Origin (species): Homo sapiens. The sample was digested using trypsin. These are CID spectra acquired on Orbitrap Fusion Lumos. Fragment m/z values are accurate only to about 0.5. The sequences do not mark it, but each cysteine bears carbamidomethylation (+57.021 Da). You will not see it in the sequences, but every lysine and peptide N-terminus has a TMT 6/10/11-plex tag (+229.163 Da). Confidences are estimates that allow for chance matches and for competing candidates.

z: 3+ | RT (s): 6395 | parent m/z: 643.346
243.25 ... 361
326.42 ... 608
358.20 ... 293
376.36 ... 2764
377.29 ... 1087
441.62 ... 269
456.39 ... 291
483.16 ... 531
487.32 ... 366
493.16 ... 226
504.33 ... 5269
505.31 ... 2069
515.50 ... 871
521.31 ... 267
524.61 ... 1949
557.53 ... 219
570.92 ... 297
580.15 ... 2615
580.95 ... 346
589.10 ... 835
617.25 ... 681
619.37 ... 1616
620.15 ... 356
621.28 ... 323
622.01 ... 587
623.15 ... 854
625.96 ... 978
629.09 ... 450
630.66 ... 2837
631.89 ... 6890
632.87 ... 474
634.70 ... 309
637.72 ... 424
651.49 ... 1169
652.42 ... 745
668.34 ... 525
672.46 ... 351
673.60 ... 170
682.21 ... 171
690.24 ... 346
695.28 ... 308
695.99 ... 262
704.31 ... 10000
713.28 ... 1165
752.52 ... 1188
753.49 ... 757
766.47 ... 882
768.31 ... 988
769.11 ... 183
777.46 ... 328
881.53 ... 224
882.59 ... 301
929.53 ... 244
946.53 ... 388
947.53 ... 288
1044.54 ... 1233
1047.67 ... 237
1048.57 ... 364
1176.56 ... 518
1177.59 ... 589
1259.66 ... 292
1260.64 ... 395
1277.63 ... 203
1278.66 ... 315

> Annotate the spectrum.
b10-H2O(2+) = 704.31 | y2 = 504.33 | b9-H2O(2+) = 630.66 | y1 = 376.36 | b8-H2O(2+) = 580.15 | y2 13C = 505.31 | b7(2+) = 524.61 | y4 = 752.52 | y3 = 651.49 | b10(2+) = 713.28 | b7-H2O(2+) = 515.50 | b8(2+) = 589.10 | y4 13C = 753.49 | y3(2+) = 326.42 | b8 = 1176.56 | y8(2+) = 629.09 | b6 = 946.53 | y2-NH3 = 487.32 | b4 = 672.46 | b9-H2O = 1259.66 | b2 = 456.39 | b6 13C = 947.53 | b6-NH3 = 929.53 | b7 = 1047.67 | y5 = 881.53 | b3 = 557.53 | b9 = 1277.63 | b4 13C = 673.60

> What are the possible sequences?
LLTDCNTETFQK, probability 0.99